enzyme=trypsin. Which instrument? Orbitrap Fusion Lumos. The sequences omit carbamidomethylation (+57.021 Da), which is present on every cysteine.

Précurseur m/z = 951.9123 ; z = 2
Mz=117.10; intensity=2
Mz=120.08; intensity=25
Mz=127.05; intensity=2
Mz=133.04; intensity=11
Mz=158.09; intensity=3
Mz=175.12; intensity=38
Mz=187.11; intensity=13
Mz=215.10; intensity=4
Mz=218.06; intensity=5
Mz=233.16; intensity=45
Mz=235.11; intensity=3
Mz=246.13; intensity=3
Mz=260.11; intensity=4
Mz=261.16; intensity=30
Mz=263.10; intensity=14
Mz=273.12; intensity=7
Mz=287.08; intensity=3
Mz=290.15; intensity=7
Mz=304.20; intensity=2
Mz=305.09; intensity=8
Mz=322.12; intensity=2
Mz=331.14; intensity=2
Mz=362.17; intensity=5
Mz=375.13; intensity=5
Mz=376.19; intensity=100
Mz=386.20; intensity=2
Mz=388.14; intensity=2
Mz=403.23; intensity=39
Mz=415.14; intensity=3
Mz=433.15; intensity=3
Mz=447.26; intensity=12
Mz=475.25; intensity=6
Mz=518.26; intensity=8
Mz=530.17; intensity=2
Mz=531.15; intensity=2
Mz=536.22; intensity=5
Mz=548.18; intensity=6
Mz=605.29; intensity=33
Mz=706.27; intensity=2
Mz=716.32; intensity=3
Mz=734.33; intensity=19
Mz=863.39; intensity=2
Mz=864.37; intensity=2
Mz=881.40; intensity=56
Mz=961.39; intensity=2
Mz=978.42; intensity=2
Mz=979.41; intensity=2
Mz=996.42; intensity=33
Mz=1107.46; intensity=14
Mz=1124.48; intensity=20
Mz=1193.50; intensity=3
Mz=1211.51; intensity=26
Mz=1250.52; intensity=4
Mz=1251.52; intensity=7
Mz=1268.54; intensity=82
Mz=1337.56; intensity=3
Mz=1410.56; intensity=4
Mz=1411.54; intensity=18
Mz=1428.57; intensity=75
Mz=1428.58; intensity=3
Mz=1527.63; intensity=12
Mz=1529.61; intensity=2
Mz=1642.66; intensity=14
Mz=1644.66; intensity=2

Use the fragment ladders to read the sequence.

The precursor's neutral mass is 1901.810 Da, given m/z 951.9123 and charge 2+.

Here is the y series, read from the C-terminus and starting from water plus a proton (19.018):
y1 175.12: +156.10 = R
y2 290.15: +115.03 = D
y3 403.23: +113.08 = L/I
y4 518.26: +115.03 = D
y5 605.29: +87.03 = S
y6 734.33: +129.04 = E
y7 881.40: +147.07 = F
y8 996.42: +115.02 = D
y9 1124.48: +128.06 = Q
y10 1211.51: +87.03 = S
y11 1268.54: +57.03 = G
y12 1428.57: +160.03 = C(+57.02)
y13 1527.63: +99.06 = V
y14 1642.66: +115.03 = D
From the last y ion up to MH+: 260.16 = a gap, perhaps F + L/I

b series, read from the N-terminus, starting from a proton (1.007):
b2 261.16: +260.15 = a gap, perhaps F + L/I
b3 376.19: +115.03 = D
b4 475.25: +99.06 = V

Putting the steps together: [260.15]DVCGSQDFESDLDR. This is not a full sequence. Each L may be isoleucine.

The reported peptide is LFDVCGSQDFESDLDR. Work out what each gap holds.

The gap of 260.15 is LF, calculated 260.152.
Its calculated mass is 1901.810 Da, and the precursor gives 1901.810.

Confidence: near certain
Fragment assignments: y1 (175.12), y2 (290.15), y3 (403.23), y4 (518.26), y5 (605.29), y6 (734.33), y7 (881.40), y8 (996.42), y9 (1124.48), y10 (1211.51), y11 (1268.54), y12 (1428.57), y13 (1527.63), y14 (1642.66), b2 (261.16), b3 (376.19), b4 (475.25), y1-NH3 (158.09), y2-NH3 (273.12), y3-NH3 (386.20), y6-H2O (716.32), y7-H2O (863.39), y7-NH3 (864.37), y8-H2O (978.42), y8-NH3 (979.41), y9-NH3 (1107.46), y10-H2O (1193.50), y11-H2O (1250.52), y11-NH3 (1251.52), y12-H2O (1410.56), y12-NH3 (1411.54), y12-NH3²⁺ (706.27), a2 (233.16), a4 (447.26), internal DV-CO (187.11), internal DV (215.10), internal CG (218.06), internal FD-CO (235.11), internal VC (260.11), internal FD (263.10), internal CGS-H2O (287.08), internal CGS (305.09), internal FDV (362.17), internal DVC (375.13), internal GSQD (388.14), internal CGSQ (433.15), immonium F (120.08), immonium C(cam) (133.04)